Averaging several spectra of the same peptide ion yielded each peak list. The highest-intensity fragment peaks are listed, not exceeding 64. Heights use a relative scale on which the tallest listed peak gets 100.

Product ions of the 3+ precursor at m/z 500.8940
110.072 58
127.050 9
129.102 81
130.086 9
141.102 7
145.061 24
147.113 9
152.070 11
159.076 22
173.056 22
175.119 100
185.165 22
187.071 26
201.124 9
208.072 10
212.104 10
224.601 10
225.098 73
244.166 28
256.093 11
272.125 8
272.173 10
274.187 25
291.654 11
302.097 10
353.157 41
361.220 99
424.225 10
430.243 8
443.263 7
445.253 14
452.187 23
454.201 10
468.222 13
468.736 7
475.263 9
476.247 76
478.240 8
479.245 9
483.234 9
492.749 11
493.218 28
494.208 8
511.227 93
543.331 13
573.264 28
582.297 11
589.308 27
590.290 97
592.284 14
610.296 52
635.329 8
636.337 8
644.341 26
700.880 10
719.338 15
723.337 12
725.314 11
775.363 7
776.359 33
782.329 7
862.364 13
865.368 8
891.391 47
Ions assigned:
175.119: y1+
274.187: y2+
361.220: y3+
476.247: y4+
590.290: y5+
719.338: y6+
776.359: y7+
225.098: b2+
353.157: b3+
454.201: b4+
511.227: b5+
610.296: b6+
725.314: b7+
573.264: y5-NH3+
493.218: b5-H2O+
592.284: b6-H2O+
483.234: a5+
582.297: a6+
145.061: internal N(deam)G-CO
159.076: internal TG
173.056: internal N(deam)G
187.071: internal GE
272.125: internal GVN(deam)
302.097: internal N(deam)GE
110.072: immonium H
ID: SHQTGVN(deam)GENN(deam)SVR
Conf.: very likely
Close rivals: SHQTGVN(deam)GEN(deam)NSVR - long shot
Positional isomers that this scan does not fully resolve.
Modified residues: deamidation on N7 and deamidation on N11
Calculated monoisotopic mass: 1499.6601 Da
Matched intensity: 64%
Bonds covered: 12 of 13
Source protein: Antigen 43 (flu, P39180)

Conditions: Sample organism: Escherichia coli. Fragment ions were generated by HCD.